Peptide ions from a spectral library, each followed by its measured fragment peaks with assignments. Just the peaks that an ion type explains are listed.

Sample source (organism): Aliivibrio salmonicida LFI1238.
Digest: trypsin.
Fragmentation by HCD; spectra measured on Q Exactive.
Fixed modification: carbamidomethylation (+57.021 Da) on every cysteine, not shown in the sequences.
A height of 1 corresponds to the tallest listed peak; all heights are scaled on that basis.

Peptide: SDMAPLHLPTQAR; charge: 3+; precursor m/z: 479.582
<pre>
• 101.071[0.19] (imm Q)
• 104.053[0.49] (imm M)
• 110.072[0.90] (imm H)
• 175.071[0.33] (a2)
• 175.119[0.50] (y1)
• 203.066[0.35] (b2)
• 334.106[0.10] (b3)
• 348.203[0.21] (int PLH)
• 411.732[0.25] (y7²⁺)
• 516.801[0.22] (y9²⁺)
• 552.320[0.12] (y10²⁺)
• 572.315[1.00] (y5)
• 685.397[0.32] (y6)
• 822.457[0.19] (y7)
</pre>
Estimated probability: 99%

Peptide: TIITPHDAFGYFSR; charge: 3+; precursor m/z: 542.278
<pre>
• 120.081[0.26] (imm F)
• 136.076[0.15] (imm Y)
• 175.119[0.13] (y1)
• 187.144[1.00] (a2)
• 197.128[0.06] (b2-H2O)
• 215.139[0.21] (b2)
• 350.146[0.04] (int PHD)
• 550.252[0.22] (y9²⁺)
• 598.778[0.18] (y10²⁺)
• 629.302[0.07] (y5)
• 649.304[0.04] (y11²⁺)
• 776.372[0.07] (y6)
• 847.410[0.16] (y7)
• 962.437[0.25] (y8)
• 1099.498[0.05] (y9)
• 1196.551[0.04] (y10)
</pre>
Estimated probability: 99%